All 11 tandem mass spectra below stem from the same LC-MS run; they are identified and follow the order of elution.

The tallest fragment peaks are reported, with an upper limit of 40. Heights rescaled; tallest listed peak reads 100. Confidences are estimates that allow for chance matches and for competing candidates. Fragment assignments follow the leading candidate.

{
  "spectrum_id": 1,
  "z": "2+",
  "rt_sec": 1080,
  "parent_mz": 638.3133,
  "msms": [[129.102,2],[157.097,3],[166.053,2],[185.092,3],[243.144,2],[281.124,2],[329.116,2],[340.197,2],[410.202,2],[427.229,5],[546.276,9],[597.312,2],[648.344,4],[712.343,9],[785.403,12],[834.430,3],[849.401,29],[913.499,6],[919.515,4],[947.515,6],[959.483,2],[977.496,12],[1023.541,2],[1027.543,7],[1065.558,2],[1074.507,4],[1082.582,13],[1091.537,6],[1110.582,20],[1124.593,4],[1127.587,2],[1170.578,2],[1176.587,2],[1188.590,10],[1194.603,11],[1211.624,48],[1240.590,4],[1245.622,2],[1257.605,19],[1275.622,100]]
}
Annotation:
166.053  y1
329.116  y2
712.343  y5
849.401  y6
977.496  y7
1091.537  y8
546.276  y8++
1188.590  y9
185.092  b2
427.229  b4
834.430  b7
947.515  b8
1110.582  b9
648.344  y5-CH4SO
785.403  y6-CH4SO
913.499  y7-CH4SO
1027.543  y8-CH4SO
1074.507  y8-NH3
1124.593  y9-CH4SO
281.124  b3-H2O
410.202  b4-NH3
157.097  a2
919.515  a8
1082.582  a9
1275.622  parent
340.197  int. PNK
Candidate: SPNKHNRLYM(+15.99) (0.90)
Calculated monoisotopic mass: 1274.6190 Da
Intensity explained: 73%
Taxon: Homo sapiens
Residues whose order the peaks leave open: N6-R7

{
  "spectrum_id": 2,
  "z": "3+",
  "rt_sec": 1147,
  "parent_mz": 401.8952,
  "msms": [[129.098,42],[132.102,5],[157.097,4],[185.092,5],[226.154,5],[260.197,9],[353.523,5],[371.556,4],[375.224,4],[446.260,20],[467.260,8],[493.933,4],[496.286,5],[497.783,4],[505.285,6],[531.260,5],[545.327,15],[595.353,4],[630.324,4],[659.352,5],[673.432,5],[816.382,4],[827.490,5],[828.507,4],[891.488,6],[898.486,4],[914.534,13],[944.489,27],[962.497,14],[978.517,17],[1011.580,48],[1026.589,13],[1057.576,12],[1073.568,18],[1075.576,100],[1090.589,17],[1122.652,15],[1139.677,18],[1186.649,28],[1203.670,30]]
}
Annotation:
132.102  y1
260.197  y2
446.260  y4
545.327  y5
891.488  y8
978.517  y9
1075.576  y10
226.154  b2
157.097  b3++
531.260  b5
659.352  b6
944.489  b9
914.534  y9-CH4SO
1011.580  y10-CH4SO
1057.576  y10-H2O
467.260  b5-CH4SO
595.353  b6-CH4SO
1203.670  parent
185.092  int. PS
630.324  int. PSAM(+15.99)KV
Candidate: KPSAM(+15.99)KVGEKL (0.99)
Calculated monoisotopic mass: 1202.6693 Da
Intensity explained: 61%
Taxon: Homo sapiens
Residues whose order the peaks leave open: A4-M5, G8-E9

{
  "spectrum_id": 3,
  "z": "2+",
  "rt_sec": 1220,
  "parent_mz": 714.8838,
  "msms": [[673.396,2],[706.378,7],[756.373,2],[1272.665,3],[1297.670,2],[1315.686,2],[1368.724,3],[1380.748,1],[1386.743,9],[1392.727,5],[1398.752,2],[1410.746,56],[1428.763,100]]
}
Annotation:
673.396  y6
1272.665  y12
756.373  b7
1297.670  b12
706.378  parent-NH3++
1428.763  parent
Candidate: RPRSGSDRNSAIL (0.90)
Calculated monoisotopic mass: 1427.7593 Da
Intensity explained: 60%
Taxon: Homo sapiens
Residues whose order the peaks leave open: P2-D7, R8-I12

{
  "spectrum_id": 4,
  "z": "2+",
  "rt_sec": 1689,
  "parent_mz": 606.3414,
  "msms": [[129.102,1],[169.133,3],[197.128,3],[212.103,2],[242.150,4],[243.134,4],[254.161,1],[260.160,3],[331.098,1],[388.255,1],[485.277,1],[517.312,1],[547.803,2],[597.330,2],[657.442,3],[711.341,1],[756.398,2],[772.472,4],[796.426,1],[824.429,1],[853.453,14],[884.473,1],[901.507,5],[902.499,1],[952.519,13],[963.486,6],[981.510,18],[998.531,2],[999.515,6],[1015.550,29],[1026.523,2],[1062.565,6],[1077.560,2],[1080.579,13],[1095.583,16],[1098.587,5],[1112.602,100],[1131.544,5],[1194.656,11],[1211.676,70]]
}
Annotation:
260.160  y2
388.255  y3
657.442  y5
772.472  y6
901.507  y7
1015.550  y8
1112.602  y9
197.128  b2
711.341  b6
824.429  b7
952.519  b8
1080.579  b9
242.150  y2-H2O
243.134  y2-NH3
998.531  y8-NH3
1095.583  y9-NH3
547.803  y9-H2O++
1062.565  b9-H2O
169.133  a2
796.426  a7
597.330  parent-H2O++
1211.676  parent
212.103  int. PN
Candidate: VPNEDRIKQL (0.99)
Calculated monoisotopic mass: 1210.6670 Da
Intensity explained: 79%
Taxon: Homo sapiens
Residues whose order the peaks leave open: none

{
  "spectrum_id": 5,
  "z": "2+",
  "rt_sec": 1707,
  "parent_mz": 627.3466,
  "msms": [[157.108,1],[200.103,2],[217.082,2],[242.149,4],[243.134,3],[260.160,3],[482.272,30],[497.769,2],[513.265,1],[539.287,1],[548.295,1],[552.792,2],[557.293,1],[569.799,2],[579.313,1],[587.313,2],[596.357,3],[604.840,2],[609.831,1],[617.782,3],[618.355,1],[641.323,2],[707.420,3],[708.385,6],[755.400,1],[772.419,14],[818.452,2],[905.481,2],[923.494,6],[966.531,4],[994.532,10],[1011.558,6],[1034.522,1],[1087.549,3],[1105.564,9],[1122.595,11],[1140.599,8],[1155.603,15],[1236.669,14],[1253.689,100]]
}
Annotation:
260.160  y2
772.419  y7
482.272  b4
707.420  b6
923.494  b8
994.532  b9
497.769  b9++
1122.595  b10
242.149  y2-H2O
243.134  y2-NH3
755.400  y7-NH3
905.481  b8-H2O
1105.564  b10-NH3
552.792  b10-H2O++
966.531  a9
1253.689  parent
513.265  int. PKSEA
641.323  int. PKSEAQ
Candidate: RPLDPKSEAQL (0.99)
Calculated monoisotopic mass: 1252.6776 Da
Intensity explained: 72%
Taxon: Homo sapiens
Residues whose order the peaks leave open: R1-D4, P5-K6, S7-E8

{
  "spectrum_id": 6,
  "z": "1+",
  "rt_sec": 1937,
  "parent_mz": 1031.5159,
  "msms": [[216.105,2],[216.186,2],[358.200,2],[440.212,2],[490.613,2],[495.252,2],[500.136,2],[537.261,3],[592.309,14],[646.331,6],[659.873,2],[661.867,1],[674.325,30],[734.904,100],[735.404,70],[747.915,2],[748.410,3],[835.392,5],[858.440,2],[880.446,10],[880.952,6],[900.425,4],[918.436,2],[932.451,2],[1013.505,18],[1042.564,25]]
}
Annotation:
358.200  y3
495.252  y4
592.309  y5
835.392  y7
932.451  y8
440.212  b4
537.261  b5
674.325  b6
900.425  b8
646.331  a6
1013.505  parent-H2O
Candidate: VPDQPHPEI (0.99)
Calculated monoisotopic mass: 1030.5084 Da
Intensity explained: 28%
Taxon: Homo sapiens
Residues whose order the peaks leave open: D3-Q4, P7-E8

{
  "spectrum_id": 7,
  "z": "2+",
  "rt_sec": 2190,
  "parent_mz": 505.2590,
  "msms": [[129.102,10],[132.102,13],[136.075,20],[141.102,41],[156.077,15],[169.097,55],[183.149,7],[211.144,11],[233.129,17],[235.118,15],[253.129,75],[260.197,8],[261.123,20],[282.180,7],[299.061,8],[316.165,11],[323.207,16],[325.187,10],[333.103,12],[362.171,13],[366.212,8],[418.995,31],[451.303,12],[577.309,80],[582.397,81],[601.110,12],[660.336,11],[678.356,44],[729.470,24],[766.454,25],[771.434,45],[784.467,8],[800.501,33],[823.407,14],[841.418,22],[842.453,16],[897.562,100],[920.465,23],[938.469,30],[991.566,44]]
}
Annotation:
156.077  y1
253.129  y2
366.212  y3
577.309  y5
678.356  y6
841.418  y7
938.469  y8
169.097  b2
235.118  y2-H2O
823.407  y7-H2O
920.465  y8-H2O
141.102  a2
233.129  int. PY-CO
261.123  int. PY
325.187  int. PNL
362.171  int. PYT
136.075  imm. Y
Candidate: APYTPNLPH (0.99)
Calculated monoisotopic mass: 1008.5029 Da
Intensity explained: 48%
Taxon: Homo sapiens
Residues whose order the peaks leave open: P5-N6
Looks chimeric with: LPAFPPKKL/2 at m/z 505.82, with y1 132.102, b2 211.144, y2 260.197, b3 282.180, y5 582.397, y6 729.470, y7 800.501

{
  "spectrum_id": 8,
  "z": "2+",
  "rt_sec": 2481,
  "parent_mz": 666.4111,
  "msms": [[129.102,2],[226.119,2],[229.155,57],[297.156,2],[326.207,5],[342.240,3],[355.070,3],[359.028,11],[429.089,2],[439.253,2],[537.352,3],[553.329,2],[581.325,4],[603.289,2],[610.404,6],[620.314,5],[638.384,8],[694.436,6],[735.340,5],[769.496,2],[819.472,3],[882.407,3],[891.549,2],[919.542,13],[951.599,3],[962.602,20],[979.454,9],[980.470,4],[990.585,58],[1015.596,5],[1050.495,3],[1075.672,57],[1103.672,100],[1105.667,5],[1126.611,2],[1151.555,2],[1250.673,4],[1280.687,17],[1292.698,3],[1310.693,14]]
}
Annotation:
229.155  y2
342.240  y3
638.384  y7
694.436  b7
919.542  b10
990.585  b11
1103.672  b12
891.549  a10
1075.672  a12
226.119  int. PGA
297.156  int. PGAA
Candidate: RPKAAGLPGAALPL (0.90)
Calculated monoisotopic mass: 1330.8085 Da
Intensity explained: 67%
Taxon: Homo sapiens
Residues whose order the peaks leave open: R1-L7, P8-A10, P13-L14

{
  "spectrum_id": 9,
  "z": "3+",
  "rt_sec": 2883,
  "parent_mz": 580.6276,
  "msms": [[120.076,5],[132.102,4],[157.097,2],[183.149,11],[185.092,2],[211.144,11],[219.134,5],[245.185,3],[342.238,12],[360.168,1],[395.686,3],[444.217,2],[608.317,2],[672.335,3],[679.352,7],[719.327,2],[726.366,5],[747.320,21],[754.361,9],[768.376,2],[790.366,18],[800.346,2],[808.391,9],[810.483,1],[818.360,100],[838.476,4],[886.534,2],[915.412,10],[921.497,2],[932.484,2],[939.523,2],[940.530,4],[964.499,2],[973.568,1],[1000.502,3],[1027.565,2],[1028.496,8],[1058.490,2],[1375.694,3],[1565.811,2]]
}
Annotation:
608.317  y5
679.352  y6
808.391  y7
672.335  b6
932.484  b8
1375.694  b12
Candidate: ADREVTFLEASRFAQ (0.90)
Calculated monoisotopic mass: 1738.8638 Da
Intensity explained: 9%
Taxon: Homo sapiens
Residues whose order the peaks leave open: A1-T6, F7-L8, S11-R12, F13-Q15

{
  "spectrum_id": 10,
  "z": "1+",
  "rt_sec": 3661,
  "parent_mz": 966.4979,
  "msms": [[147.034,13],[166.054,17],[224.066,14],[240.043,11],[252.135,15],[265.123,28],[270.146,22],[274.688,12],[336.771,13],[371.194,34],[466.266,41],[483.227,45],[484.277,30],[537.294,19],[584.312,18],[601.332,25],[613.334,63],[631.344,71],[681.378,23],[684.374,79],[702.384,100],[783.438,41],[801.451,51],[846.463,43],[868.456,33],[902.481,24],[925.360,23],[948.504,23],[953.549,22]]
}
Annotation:
166.054  y1
265.123  y2
483.227  y4
270.146  b3
371.194  b4
484.277  b5
631.344  b6
702.384  b7
801.451  b8
466.266  b5-H2O
613.334  b6-H2O
684.374  b7-H2O
783.438  b8-H2O
601.332  int. PATLFA
Candidate: TPATLFAVM(+15.99) (0.99)
Calculated monoisotopic mass: 965.4892 Da
Intensity explained: 68%
Taxon: Homo sapiens
Residues whose order the peaks leave open: T1-A3

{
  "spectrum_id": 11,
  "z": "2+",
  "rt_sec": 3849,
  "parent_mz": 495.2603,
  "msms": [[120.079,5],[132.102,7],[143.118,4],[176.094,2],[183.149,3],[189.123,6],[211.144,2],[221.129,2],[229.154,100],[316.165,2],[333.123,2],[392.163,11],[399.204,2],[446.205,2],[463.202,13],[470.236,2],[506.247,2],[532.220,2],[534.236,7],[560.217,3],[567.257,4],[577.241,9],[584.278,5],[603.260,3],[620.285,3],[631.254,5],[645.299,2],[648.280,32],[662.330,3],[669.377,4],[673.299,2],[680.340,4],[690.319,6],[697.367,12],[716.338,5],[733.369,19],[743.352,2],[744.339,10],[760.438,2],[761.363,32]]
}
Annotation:
132.102  y1
229.154  y2
316.165  b3
463.202  b4
534.236  b5
648.280  b6
761.363  b7
211.144  y2-H2O
399.204  b4-CH4SO
470.236  b5-CH4SO
584.278  b6-CH4SO
631.254  b6-NH3
697.367  b7-CH4SO
743.352  b7-H2O
744.339  b7-NH3
620.285  a6
733.369  a7
333.123  int. M(+15.99)AN
392.163  int. PFM(+15.99)
446.205  int. M(+15.99)ANI
577.241  int. PFM(+15.99)AN
120.079  imm. F
Candidate: APFM(+15.99)ANIPL (0.99)
Calculated monoisotopic mass: 988.5052 Da
Intensity explained: 83%
Taxon: Homo sapiens
Residues whose order the peaks leave open: A1-F3

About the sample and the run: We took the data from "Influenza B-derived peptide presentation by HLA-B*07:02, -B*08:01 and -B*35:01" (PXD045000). Source organism: Homo sapiens. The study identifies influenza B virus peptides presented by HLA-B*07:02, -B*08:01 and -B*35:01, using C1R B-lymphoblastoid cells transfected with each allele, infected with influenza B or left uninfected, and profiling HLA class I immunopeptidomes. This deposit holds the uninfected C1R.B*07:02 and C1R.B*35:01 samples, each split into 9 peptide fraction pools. Experimental condition: strain: C1R.B*07:02; material: B-lymphoblastoid cells; genotype: transfected with HLA-B*07:02; treatment: uninfected; extract: HLA class I peptides immunopurified with W6/32 antibody; fraction: pool 2. Prep note: protease digestion skipped. MS/MS acquired on Q Exactive.